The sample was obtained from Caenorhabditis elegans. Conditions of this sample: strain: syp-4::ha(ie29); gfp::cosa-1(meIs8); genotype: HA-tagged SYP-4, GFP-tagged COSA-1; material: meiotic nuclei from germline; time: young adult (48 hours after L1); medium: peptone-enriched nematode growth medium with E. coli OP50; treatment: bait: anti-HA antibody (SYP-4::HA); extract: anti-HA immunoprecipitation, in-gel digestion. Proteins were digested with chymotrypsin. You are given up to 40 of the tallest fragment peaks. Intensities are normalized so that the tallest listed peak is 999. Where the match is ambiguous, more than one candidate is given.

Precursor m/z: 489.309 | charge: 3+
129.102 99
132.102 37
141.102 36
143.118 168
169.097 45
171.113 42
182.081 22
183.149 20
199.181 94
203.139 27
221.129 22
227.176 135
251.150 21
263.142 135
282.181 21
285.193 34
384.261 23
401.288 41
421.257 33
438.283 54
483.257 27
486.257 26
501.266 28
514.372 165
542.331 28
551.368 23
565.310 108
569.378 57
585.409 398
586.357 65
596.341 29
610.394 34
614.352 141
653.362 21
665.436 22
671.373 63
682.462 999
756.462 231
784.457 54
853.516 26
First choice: GLKKDELPAIRLI (99%)
Chemical formula: C67H120N18O18; Theoretical neutral mass: 1464.9028 Da; Intensity explained: 73%; Backbone bonds with an ion: 8 of 12; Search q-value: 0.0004; Protein match: Protein disulfide-isomerase 2 (pdi-2, Q17770); Termini: one end was not made by the enzyme
Matched peaks: 682.462 [y6] | 585.409 [y5] | 756.462 [a7] | 143.118 [a2] | 514.372 [y4] | 227.176 [y2-H2O] | 671.373 [b6] | 784.457 [b7] | 438.283 [internal PAIR] | 169.097 [internal PA] | 171.113 [b2] | 401.288 [y3] | 132.102 [y1] | 141.102 [b3-H2O++] | 542.331 [b5] | 501.266 [internal KKDE] | 486.257 [internal KDEL] | 384.261 [y3-NH3] | 551.368 [internal PAIRL] | 665.436 [y6-NH3] | 282.181 [b3-NH3] | 653.362 [b6-H2O]